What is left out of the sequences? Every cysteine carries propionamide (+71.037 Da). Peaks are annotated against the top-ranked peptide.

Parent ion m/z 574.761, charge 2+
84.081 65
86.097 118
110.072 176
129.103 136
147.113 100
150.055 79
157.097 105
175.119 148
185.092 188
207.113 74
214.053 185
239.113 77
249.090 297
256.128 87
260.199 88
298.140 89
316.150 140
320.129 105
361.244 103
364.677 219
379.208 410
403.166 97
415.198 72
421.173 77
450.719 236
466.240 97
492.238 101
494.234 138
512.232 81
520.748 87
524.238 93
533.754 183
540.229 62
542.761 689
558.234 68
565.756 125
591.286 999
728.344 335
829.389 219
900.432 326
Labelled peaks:
- 591.286: y5+
- 542.761: precursor-CH4SO++
- 379.208: y3+
- 728.344: y6+
- 900.432: y8+
- 249.090: b2+
- 450.719: y8++
- 829.389: y7+
- 364.677: y6++
- 185.092: b2-CH4SO+
- 110.072: imm H
- 175.119: y1+
- 494.234: y4+
- 565.756: precursor-H2O++
- 320.129: b3+
- 492.238: y9-CH4SO++
- 403.166: b4-H2O+
- 524.238: y9++
- 256.128: b3-CH4SO+
- 239.113: int. TH
- 421.173: b4+
- 415.198: y7++
- 558.234: b5+
- 540.229: b5-H2O+
ID: TM(ox)ATHPDGFR (99%)
Calculated monoisotopic mass: 1147.5080 Da
Matched intensity: 76%
Cleavages seen: 8 of 9
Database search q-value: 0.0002
Peptide ends: one end was not made by the enzyme
Order not fixed by the main ion series: G8-F9

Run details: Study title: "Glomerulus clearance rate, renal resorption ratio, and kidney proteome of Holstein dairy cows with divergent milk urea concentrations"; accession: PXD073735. Sample from Bos taurus. Experimental condition: strain: German Holstein; material: kidney cortex and medulla; medium: total mixed ration, 15% crude protein. Protein cleavage by trypsin. Run on Q Exactive HF.